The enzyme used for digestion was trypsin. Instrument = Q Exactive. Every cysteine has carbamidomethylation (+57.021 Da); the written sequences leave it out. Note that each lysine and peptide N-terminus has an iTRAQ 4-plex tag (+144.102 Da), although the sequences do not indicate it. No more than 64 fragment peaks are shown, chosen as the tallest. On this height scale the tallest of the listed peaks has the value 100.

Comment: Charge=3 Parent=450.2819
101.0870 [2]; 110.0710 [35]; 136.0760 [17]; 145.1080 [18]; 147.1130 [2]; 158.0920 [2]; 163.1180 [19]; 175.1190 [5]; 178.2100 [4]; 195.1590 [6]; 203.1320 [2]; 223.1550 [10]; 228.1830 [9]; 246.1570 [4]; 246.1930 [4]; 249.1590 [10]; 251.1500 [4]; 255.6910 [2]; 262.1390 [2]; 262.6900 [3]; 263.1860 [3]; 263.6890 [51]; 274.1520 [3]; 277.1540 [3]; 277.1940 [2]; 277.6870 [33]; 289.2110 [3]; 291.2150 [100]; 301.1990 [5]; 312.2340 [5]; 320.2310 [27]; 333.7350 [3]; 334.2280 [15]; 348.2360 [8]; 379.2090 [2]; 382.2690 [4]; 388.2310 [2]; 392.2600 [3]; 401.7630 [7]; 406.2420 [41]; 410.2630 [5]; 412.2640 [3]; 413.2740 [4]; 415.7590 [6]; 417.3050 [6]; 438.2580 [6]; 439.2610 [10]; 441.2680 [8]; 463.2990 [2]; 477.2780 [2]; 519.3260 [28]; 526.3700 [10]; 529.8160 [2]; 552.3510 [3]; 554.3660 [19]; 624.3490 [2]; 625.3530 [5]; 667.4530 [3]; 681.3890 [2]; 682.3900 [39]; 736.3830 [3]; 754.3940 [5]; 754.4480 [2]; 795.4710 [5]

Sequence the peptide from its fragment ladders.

The precursor appears at m/z 450.2819 with charge 3+; its neutral mass is 1347.824 Da.

y ions in order from the C-terminus, measured from water plus a proton (19.018):
y1 291.2150: +272.1972 = K(+144.10)
y2 406.2420: +115.0270 = D
y3 519.3260: +113.0840 = L/I
y4 682.3900: +163.0640 = Y
y5 795.4710: +113.0810 = L/I
The last y ion falls 553.36 short of MH+, which corresponds to a gap that could be H + K(+144.10), after taking off the terminal +144.10

Take a proton (1.007) as the start and read the b series from the N-terminus:
b1 417.3050: +416.2977 = K(+144.10) with the terminal +144.10
b2 554.3660: +137.0610 = H
b3 667.4530: +113.0870 = L/I

Peptide: KHIYIDK | calculated mass: 1347.824 Da. The mass differences alone cannot distinguish L from I.

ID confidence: near certain
Assignments: 110.0710: Imm-H | 136.0760: Imm-Y | 145.1080: whole tag | 223.1550: internal-HI-CO | 249.1590: internal-IY-CO | 251.1500: internal-HI | 277.1540: internal-IY | 277.6870: b2 2+ | 291.2150: y1 | 334.2280: b3 2+ | 388.2310: y2-H2O | 406.2420: y2 | 415.7590: b4 2+ | 417.3050: b1 | 463.2990: b5-H2O 2+ | 519.3260: y3 | 526.3700: a2 | 529.8160: b6 2+ | 554.3660: b2 | 667.4530: b3 | 682.3900: y4 | 795.4710: y5